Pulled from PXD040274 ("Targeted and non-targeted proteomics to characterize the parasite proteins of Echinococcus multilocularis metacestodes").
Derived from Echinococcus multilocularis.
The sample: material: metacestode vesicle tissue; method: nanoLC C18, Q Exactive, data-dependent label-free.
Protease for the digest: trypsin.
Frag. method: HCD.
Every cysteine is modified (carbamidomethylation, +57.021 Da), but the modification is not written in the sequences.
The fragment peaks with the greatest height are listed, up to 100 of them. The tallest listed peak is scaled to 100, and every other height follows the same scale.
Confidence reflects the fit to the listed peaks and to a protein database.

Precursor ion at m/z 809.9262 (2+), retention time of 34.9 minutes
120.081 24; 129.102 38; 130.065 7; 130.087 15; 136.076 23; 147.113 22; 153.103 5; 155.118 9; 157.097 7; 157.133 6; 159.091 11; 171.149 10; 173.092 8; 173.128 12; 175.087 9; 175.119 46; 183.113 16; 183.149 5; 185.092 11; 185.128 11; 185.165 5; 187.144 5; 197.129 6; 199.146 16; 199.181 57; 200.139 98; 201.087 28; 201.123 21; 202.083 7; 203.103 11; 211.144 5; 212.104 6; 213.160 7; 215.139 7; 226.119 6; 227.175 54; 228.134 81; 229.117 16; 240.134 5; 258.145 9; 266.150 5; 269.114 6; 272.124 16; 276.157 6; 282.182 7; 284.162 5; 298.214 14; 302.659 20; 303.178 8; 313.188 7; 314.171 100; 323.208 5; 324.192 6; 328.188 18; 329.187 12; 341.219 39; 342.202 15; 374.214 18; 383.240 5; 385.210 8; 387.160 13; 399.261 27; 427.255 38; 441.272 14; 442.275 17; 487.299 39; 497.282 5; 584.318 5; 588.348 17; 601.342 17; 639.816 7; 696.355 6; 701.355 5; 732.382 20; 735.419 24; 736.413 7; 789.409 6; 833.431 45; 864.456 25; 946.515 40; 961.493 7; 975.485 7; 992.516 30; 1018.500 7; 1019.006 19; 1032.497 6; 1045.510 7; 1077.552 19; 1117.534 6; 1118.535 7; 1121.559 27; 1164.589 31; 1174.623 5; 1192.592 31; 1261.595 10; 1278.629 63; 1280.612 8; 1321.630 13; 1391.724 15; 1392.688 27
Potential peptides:
1. LLAEAEQEFTLAQR | secure
Modifications: none; Elemental formula: C71H115N19O24; Theoretical neutral mass: 1617.8362 Da; Error: +1.0 ppm; Explained intensity: 37%; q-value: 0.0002; Protein's organism: Echinococcus multilocularis; Measured neutral mass: 1617.838 Da; Order not shown by the fragments: none
Peak labels: Imm-F 120.08; y1+ 175.12; a2+ 199.18; b2+ 227.18; int AEA 272.12; b3+ 298.21; y2+ 303.18; int LAQ 313.19; int LAE 314.17; y3+ 374.21; int LAEA 385.21; a4+ 399.26; b4+ 427.26; y4+ 487.30; y5+ 588.35; y6+ 735.42; y7+ 864.46; y8-NH3+ 975.49; y8+ 992.52; y9+ 1121.56; y10+ 1192.59; y11+ 1321.63; y12+ 1392.69
Probably mixed in: NLINSMLTMNPSKR [z=2] - b2+ 228.13; b3+ 341.22; y5+ 601.34; y6+ 732.38; y7+ 833.43; y8+ 946.52; b9+ 1018.50; y9+ 1077.55; y10+ 1164.59; y11+ 1278.63